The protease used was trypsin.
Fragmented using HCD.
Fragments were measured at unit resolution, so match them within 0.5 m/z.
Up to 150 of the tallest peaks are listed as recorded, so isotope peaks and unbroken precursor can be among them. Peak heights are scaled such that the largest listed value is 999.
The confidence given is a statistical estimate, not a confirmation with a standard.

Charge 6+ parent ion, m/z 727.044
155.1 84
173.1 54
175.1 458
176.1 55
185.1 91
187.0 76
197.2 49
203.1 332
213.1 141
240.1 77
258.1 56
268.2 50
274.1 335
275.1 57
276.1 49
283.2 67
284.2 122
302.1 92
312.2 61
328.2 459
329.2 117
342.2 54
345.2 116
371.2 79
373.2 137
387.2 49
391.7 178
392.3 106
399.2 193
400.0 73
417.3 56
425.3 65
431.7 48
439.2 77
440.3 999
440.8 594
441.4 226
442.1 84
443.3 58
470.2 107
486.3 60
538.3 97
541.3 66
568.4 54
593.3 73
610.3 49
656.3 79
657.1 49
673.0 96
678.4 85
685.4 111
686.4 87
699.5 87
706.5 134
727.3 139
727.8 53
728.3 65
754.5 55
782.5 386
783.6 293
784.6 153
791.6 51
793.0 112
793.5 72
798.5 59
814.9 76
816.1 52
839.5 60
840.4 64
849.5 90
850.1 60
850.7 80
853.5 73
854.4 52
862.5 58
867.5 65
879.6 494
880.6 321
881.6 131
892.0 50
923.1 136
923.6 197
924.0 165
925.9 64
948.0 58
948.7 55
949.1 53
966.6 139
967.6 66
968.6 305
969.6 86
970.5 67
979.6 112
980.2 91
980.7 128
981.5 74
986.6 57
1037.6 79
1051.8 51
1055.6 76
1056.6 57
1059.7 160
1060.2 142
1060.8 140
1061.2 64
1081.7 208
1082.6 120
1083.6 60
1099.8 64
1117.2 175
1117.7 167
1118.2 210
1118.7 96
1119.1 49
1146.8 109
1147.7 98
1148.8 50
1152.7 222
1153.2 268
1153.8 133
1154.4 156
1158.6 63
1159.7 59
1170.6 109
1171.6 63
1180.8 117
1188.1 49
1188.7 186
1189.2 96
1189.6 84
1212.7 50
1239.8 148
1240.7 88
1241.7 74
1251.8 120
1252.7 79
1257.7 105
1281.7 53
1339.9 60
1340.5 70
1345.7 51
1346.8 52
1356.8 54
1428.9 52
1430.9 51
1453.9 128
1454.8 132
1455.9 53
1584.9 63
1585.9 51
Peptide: AMAVLTDHPYASLTLPDDAAADC[+57.0215]LFLRPGQPGLPPFLLHR
Confidence in the match: confident
Lower-ranked matches: -
PTMs: carbamidomethylation on C23 | Formula: C198H306N52O55S2 | Intensity explained: 31% | Backbone bonds with an ion: 19 of 39 | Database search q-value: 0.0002 | Precursor neutral mass: 4356.220 Da
Annotated peaks: 175.1 [y1]; 312.2 [y2]; 425.3 [y3]; 213.1 [y3 2+]; 538.3 [y4]; 685.4 [y5]; 782.5 [y6]; 879.6 [y7]; 440.3 [y7 2+]; 1146.8 [y10]; 1428.9 [y13]; 849.5 [y15 2+]; 923.1 [y16 2+]; 979.6 [y17 2+]; 1059.7 [y18 2+]; 203.1 [b2]; 274.1 [b3]; 373.2 [b4]; 486.3 [b5]; 839.5 [b8]; 1170.6 [b11]; 185.1 [b2-H2O]; 345.2 [a4]; 793.0 [b15 2+ or y14 2+]; 1152.7 [y20 2+ or b11-H2O]; 880.6 [y7 iso1]; 1147.7 [y10 iso1]; 1171.6 [b11 iso1]